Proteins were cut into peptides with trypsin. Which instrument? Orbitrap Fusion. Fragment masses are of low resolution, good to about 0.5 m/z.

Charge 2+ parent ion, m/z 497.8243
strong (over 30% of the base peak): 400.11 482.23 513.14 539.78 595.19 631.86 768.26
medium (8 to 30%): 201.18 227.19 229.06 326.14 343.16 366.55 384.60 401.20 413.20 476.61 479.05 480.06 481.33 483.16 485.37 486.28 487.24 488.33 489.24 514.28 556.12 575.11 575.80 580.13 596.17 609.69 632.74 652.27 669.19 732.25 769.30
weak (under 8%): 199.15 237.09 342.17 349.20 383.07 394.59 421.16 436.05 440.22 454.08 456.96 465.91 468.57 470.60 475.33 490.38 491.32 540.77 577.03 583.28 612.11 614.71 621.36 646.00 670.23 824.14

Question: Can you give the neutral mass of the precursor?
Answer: 993.634 Da, calculated as (m/z − 1.00728) × 2.

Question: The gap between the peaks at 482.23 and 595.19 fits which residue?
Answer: Observed 112.96, residue mass 113.08, matched to leucine or isoleucine (L/I).

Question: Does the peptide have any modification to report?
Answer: Nope.

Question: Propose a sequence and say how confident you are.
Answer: LLVGVLGPAR
How sure: high

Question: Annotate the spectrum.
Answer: [(199.15, "a2"), (227.19, "b2"), (229.06, "y2-NH3"), (326.14, "b3"), (343.16, "y3"), (384.60, "y8++"), (400.11, "y4"), (401.20, "y4 iso1"), (482.23, "b5"), (483.16, "b5 iso1"), (513.14, "y5"), (514.28, "y5 iso1"), (595.19, "b6"), (596.17, "b6 iso1"), (612.11, "y6"), (652.27, "b7"), (669.19, "y7"), (670.23, "y7 iso1"), (768.26, "y8"), (769.30, "y8 iso1")]

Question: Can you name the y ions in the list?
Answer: y3, y4, y5, y6, y7 and y8.

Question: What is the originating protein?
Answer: Pyrrolo-quinoline quinone repeat domain-containing protein (KP509_25G031900, A0A8T2RNY8), residues 131 to 140.